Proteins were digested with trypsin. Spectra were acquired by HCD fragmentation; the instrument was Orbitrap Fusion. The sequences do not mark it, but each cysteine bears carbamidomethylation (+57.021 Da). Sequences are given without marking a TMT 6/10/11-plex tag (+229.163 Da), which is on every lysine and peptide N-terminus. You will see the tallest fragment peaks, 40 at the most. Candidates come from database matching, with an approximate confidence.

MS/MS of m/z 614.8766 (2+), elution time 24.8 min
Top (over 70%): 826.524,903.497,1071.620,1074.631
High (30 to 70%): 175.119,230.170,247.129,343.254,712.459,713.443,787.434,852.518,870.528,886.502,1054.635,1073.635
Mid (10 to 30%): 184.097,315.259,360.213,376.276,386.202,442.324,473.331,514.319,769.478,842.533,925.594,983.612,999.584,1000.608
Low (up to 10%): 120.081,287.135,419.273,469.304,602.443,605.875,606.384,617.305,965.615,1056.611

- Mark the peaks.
  826.524 b6+, 230.170 whole tag, 175.119 y1+, 886.502 y8+, 713.443 b5+, 343.254 b1+, 1054.635 b8+, 787.434 y7+, 925.594 b7+, 315.259 a1+, 442.324 b2+, 386.202 y3-NH3+, 287.135 y2-NH3+, 605.875 parent-H2O++

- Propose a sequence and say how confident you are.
  LVGDVLVER [99%]